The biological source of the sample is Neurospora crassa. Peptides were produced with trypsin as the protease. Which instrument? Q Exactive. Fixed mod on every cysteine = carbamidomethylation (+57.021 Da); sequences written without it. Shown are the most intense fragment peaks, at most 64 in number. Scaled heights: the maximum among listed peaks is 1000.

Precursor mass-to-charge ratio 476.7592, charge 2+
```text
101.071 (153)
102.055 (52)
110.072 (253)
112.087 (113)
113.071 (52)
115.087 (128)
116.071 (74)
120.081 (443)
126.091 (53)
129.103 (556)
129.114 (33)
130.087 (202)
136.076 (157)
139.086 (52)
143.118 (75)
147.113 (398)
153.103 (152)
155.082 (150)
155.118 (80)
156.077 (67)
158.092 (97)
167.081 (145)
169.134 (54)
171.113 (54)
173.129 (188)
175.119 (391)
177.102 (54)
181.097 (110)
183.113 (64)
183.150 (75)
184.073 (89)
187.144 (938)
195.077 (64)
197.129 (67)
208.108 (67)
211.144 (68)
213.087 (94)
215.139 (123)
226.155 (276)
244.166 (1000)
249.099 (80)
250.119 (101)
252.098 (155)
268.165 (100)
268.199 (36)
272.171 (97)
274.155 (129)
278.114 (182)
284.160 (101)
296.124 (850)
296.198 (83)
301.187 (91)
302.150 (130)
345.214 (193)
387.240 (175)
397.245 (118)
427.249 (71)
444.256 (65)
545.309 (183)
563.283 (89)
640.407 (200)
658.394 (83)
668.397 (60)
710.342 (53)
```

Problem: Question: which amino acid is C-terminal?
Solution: Lysine [K].

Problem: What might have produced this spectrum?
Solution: TLS(ph)LITPK
Estimated probability: 98%

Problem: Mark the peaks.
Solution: 129.103 = y1-H2O | 130.087 = y1-NH3 | 147.113 = y1 | 187.144 = a2 | 197.129 = b2-H2O | 215.139 = b2 | 226.155 = y2-H2O | 244.166 = y2 | 284.160 = b3-H3PO4 | 345.214 = y3 | 397.245 = b4-H3PO4 | 640.407 = y6-H3PO4